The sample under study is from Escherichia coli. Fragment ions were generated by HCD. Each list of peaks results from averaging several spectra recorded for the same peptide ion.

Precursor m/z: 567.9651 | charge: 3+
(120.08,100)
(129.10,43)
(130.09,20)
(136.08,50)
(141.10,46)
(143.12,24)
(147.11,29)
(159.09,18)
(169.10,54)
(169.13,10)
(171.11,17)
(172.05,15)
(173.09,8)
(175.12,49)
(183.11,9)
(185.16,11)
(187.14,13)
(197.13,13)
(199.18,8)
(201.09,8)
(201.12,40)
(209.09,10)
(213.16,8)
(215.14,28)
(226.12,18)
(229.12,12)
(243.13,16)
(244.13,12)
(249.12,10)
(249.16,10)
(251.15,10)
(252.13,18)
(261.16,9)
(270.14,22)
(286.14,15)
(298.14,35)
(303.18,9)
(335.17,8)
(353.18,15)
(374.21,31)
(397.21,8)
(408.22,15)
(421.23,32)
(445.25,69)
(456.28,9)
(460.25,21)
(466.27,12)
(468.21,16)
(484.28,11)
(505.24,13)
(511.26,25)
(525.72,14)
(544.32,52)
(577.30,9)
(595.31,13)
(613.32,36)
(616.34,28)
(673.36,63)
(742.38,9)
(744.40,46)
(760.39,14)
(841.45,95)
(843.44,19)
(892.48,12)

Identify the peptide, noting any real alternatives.
PATTLEFTPAEVAAQR
Posterior probability: 99%

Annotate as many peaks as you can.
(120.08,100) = imm(F)
(129.10,43) = none
(130.09,20) = none
(136.08,50) = none
(141.10,46) = a2
(143.12,24) = int(VA-CO)
(147.11,29) = none
(159.09,18) = none
(169.10,54) = b2
(169.13,10) = none
(171.11,17) = int(VA)
(172.05,15) = none
(173.09,8) = int(AT)
(175.12,49) = y1
(183.11,9) = none
(185.16,11) = none
(187.14,13) = int(TL-CO)
(197.13,13) = int(TL-H2O)
(199.18,8) = none
(201.09,8) = int(AE)
(201.12,40) = int(EV-CO)
(209.09,10) = none
(213.16,8) = none
(215.14,28) = int(TL)
(226.12,18) = none
(229.12,12) = int(EV)
(243.13,16) = int(LE)
(244.13,12) = none
(249.12,10) = int(FT)
(249.16,10) = none
(251.15,10) = none
(252.13,18) = b3-H2O
(261.16,9) = none
(270.14,22) = b3
(286.14,15) = none
(298.14,35) = int(PAE)
(303.18,9) = y2
(335.17,8) = none
(353.18,15) = b4-H2O
(374.21,31) = y3
(397.21,8) = int(PAEV)
(408.22,15) = none
(421.23,32) = y8++
(445.25,69) = y4
(456.28,9) = a5
(460.25,21) = none
(466.27,12) = b5-H2O
(468.21,16) = none
(484.28,11) = b5
(505.24,13) = none
(511.26,25) = none
(525.72,14) = none
(544.32,52) = y5
(577.30,9) = none
(595.31,13) = b6-H2O
(613.32,36) = b6
(616.34,28) = none
(673.36,63) = y6
(742.38,9) = b7-H2O
(744.40,46) = y7
(760.39,14) = b7
(841.45,95) = y8
(843.44,19) = none
(892.48,12) = none